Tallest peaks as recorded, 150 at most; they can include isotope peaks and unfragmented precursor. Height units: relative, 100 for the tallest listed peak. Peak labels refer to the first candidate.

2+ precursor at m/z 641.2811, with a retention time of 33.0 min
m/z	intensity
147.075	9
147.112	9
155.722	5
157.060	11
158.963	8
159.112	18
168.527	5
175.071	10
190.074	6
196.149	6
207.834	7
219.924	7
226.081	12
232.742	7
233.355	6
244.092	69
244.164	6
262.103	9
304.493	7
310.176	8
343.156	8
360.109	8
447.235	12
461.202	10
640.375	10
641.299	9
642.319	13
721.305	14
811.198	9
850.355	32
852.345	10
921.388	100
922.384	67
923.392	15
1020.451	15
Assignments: y1 = 147.11 | y2 = 310.18 | y3 = 447.24 | y5 = 721.31 | y6 = 850.36 | y7 = 921.39 | y7++ = 461.20 | y8 = 1020.45 | b2 = 175.07 | b3 = 262.10 | b2-H2O = 157.06 | b3-H2O = 244.09 | b4-H2O = 343.16 | a2 = 147.08 | y7 M+1 = 922.38 | y7 M+2 = 923.39
Ranked matches:
#1 SSSVAENC(cam)HYK, probability 99%
Molecular formula: C52H80N16O20S | Theoretical neutral mass: 1280.5456 Da | Mass error: +1.6 ppm | Cleavages seen: 8 of 10 | Source protein: Putative ribosomal protein N-acetyltransferase (Bd1164, Q6MNS3) | Position in protein: 146-156 | Organism: Bdellovibrio bacteriovorus | Stretches of unproven order: N7-C8

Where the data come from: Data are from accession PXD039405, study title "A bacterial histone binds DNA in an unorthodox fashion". Conditions of this sample: organism: Bdellovibrio bacteriovorus; material: cells; extract: whole cell extract; method: Q Exactive, HCD, 120 min gradient. Digestion of the proteins employed trypsin. How were the ions fragmented? By HCD.